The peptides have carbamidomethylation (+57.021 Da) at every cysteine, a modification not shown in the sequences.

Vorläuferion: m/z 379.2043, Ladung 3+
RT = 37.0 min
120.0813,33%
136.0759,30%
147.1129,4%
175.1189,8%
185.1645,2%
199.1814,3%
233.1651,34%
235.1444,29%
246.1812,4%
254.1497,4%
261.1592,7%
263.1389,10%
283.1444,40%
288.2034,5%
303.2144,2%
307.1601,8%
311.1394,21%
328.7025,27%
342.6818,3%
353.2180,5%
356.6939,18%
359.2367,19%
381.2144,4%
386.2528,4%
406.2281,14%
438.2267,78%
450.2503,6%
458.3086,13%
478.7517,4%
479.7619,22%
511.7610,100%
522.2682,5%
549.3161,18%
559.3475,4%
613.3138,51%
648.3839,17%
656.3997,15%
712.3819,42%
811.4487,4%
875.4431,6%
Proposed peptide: IFYVYM(ox)KR - very strong
Molecular formula: C55H82N12O12S
Theoretical neutral mass: 1134.5896 Da
Mass error: +1.3 ppm
Share of listed intensity explained: 83%
Bond coverage: 7 of 7
Source protein: Protein SSX2 (SSX2, Q16385)
Position in protein: 46-53
Organism: Homo sapiens
Precursor neutral mass: 1134.591 Da
Stretches of unproven order: none
Fragment matches:
120.0813 F immonium
136.0759 Y immonium
175.1189 y1+
233.1651 a2+
235.1444 int(YV-CO)
261.1592 b2+
263.1389 int(YV)
283.1444 int(FY-CO)
303.2144 y2+
307.1601 y4++
311.1394 int(FY)
356.6939 y5++
386.2528 y3-CH4SO+
406.2281 y6-CH4SO++
438.2267 y6++
450.2503 y3+
479.7619 y7-CH4SO++
511.7610 y7++
549.3161 y4-CH4SO+
613.3138 y4+
648.3839 y5-CH4SO+
712.3819 y5+
811.4487 y6-CH4SO+
875.4431 y6+

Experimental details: This one is from Homo sapiens. The proteins underwent trypsin digestion. Fragmentation method: HCD.